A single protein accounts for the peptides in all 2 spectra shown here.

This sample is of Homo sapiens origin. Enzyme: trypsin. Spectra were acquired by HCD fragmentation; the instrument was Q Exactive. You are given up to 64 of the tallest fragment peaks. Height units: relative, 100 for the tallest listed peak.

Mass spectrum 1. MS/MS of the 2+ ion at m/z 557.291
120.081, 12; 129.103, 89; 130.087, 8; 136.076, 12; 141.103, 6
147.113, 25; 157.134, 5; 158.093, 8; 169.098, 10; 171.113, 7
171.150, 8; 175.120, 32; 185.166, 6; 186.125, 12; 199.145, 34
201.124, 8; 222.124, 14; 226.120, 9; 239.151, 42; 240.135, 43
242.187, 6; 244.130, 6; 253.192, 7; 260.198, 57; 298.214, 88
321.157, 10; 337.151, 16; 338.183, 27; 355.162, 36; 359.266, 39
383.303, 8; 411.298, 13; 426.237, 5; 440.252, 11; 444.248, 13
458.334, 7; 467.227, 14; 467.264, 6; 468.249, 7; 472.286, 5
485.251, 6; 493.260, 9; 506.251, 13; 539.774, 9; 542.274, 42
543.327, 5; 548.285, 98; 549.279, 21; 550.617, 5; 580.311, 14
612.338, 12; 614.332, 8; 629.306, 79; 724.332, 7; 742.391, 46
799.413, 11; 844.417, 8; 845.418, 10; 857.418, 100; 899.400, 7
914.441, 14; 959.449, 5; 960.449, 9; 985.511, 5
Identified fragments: 120.081 (imm F), 136.076 (imm Y), 158.093 (y1-NH3), 175.120 (y1), 201.124 (int. LS), 239.151 (b2-H2O), 240.135 (b2-NH3), 244.130 (int. KD), 321.157 (y2-NH3), 338.183 (y2), 355.162 (b3-NH3), 444.248 (int. KDLS), 467.264 (b4-H2O), 468.249 (b4-NH3), 485.251 (y3), 493.260 (y8++), 542.274 (y4), 548.285 (parent-H2O++), 629.306 (y5), 742.391 (y6), 857.418 (y7), 985.511 (y8)
First choice: QKDLSGFYR (confident)

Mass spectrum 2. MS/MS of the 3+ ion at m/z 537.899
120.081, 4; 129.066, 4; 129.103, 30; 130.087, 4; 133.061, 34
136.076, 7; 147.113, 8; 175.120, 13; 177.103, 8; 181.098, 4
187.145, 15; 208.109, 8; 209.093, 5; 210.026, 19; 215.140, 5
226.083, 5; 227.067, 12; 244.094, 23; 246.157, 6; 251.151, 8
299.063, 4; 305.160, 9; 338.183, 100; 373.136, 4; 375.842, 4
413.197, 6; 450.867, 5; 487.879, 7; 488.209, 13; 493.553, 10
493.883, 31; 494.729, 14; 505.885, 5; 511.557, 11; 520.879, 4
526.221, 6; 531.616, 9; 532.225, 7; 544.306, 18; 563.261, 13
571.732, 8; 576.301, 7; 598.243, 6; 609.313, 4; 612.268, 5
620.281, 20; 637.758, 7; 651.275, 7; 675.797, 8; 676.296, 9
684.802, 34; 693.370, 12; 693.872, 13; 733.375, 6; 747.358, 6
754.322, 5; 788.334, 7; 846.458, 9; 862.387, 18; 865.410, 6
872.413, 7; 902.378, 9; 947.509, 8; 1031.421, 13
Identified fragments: 136.076 (imm Y), 175.120 (y1), 226.083 (b2-H2O), 227.067 (b2-NH3), 244.094 (b2), 305.160 (y4++), 338.183 (y2), 373.136 (b3), 413.197 (y6++), 488.209 (int. TDRD), 494.729 (y7++), 532.225 (parent-NH3+++), 563.261 (y8++), 571.732 (b9-NH3++), 609.313 (y4), 620.281 (y9++), 637.758 (b10++), 675.797 (y10-H2O++), 676.296 (y10-NH3++), 684.802 (y10++)
First choice: DQENHYTDRDYR (confident)

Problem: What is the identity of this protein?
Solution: Nuclear speckle splicing regulatory protein 1 (NSRP1, Q9H0G5).

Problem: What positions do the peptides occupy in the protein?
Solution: QKDLSGFYR (177-185), DQENHYTDRDYR (327-338).

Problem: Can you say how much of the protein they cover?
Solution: The sequence coverage is 21 of 558 residues, equal to 4%.